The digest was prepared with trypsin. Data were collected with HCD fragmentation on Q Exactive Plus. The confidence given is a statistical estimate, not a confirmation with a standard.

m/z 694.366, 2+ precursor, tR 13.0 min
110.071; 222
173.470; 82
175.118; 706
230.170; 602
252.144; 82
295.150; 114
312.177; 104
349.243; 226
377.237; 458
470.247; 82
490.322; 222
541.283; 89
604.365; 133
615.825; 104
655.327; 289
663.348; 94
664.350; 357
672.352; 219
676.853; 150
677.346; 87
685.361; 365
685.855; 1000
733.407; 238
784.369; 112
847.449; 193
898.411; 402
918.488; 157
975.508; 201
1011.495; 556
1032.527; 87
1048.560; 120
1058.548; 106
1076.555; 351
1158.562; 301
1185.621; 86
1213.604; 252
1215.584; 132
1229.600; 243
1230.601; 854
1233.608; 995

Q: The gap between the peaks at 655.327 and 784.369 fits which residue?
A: The spacing comes out at 129.042. That corresponds to glutamate (E), residue mass 129.043.

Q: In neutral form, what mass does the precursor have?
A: Taking the proton mass 1.00728 off the m/z and then multiplying by 2 gives 1386.717 Da.

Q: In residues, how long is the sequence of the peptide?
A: Length: 10 residues.

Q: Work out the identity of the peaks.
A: imm(H) 110.071, y(1) 175.118, tag ion 230.170, y(2)-NH3 295.150, y(2) 312.177, a(1) 349.243, b(1) 377.237, y(4) 470.247, b(2) 490.322, y(5) 541.283, b(3) 604.365, y(6) 655.327, precursor-H2O++ 685.361, precursor-NH3++ 685.855, b(4) 733.407, y(7) 784.369, b(5) 847.449, y(8) 898.411, b(6) 918.488, b(7) 975.508, y(9) 1011.495, a(8) 1048.560, b(8)-H2O 1058.548, b(8) 1076.555, a(9) 1185.621, b(9) 1213.604

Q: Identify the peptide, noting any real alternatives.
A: (+229.16)-FLNENAGTHR (near certain, 99%)